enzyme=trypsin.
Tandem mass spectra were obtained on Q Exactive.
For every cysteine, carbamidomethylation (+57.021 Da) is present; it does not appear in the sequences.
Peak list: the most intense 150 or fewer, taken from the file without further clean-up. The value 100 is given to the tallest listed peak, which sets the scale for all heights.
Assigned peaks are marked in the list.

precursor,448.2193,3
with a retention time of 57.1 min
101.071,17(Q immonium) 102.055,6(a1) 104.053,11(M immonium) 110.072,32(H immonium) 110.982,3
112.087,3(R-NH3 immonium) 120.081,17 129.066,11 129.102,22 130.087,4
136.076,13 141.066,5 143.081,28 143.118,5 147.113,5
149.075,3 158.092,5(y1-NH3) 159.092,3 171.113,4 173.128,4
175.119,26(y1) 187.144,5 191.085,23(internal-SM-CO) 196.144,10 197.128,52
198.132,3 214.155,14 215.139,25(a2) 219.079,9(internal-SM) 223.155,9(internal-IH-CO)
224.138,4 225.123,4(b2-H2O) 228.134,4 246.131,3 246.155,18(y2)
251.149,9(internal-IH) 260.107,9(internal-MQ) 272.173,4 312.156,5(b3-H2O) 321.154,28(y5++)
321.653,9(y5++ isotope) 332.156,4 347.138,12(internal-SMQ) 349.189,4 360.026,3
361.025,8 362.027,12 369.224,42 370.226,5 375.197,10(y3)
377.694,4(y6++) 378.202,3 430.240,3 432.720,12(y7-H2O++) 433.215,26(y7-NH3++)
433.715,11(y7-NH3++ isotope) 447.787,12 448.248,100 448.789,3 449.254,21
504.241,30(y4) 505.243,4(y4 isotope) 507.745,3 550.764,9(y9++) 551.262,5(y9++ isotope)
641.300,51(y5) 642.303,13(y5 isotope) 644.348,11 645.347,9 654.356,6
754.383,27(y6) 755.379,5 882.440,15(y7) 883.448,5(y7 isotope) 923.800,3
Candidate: ELSMQIHEEAR - 0.99
PTMs: none; Molecular formula: C55H91N17O20S; Calculated mass: 1341.6347 Da; Share of listed intensity explained: 50%; Bonds covered: 8 of 10; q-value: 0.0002; Precursor neutral mass: 1341.636 Da; Residues the ladder does not order: E1-L2, S3-M4